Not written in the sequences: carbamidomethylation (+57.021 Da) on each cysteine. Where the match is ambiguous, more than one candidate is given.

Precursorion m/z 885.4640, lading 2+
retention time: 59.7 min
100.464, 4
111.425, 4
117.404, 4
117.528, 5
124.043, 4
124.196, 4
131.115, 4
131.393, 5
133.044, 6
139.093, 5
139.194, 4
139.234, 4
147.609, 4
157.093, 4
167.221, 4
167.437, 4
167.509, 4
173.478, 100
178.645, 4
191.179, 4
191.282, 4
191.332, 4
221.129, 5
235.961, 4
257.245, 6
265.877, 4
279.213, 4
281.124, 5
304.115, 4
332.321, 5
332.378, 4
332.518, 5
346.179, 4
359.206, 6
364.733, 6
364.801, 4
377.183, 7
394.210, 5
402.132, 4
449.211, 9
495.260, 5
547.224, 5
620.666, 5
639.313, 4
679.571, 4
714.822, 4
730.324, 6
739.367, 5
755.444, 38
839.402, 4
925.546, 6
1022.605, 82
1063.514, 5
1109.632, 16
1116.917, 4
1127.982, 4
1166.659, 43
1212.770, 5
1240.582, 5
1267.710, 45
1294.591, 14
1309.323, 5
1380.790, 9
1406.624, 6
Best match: GACTLTGSPGLPVTVSPR - probable
Mods: only the fixed ones
Calculated mass: 1768.9142 Da
Precursor mass error: -0.4 ppm
Matched intensity: 42%
Protein's organism: Nitratidesulfovibrio vulgaris
Observed mass: 1768.913 Da
Peak labels: 133.044: immonium C(cam), 359.206: y3, 730.324: b8-H2O, 755.444: y7, 925.546: y9, 1022.605: y10, 1109.632: y11, 1166.659: y12, 1267.710: y13, 1380.790: y14

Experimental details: Organism(s): Nitratidesulfovibrio vulgaris str. Hildenborough. Experimental condition: strain: Hildenborough DSM 644; material: whole cell pellet; treatment: no sulfamethoxazole; dose: 0 µM; medium: hydrogen, acetate, sulfate; time: day 31, late stationary phase; extract: tryptic digest of crude extract. Digestion protease: trypsin. Precursors were fragmented using HCD; instrument: Orbitrap Fusion.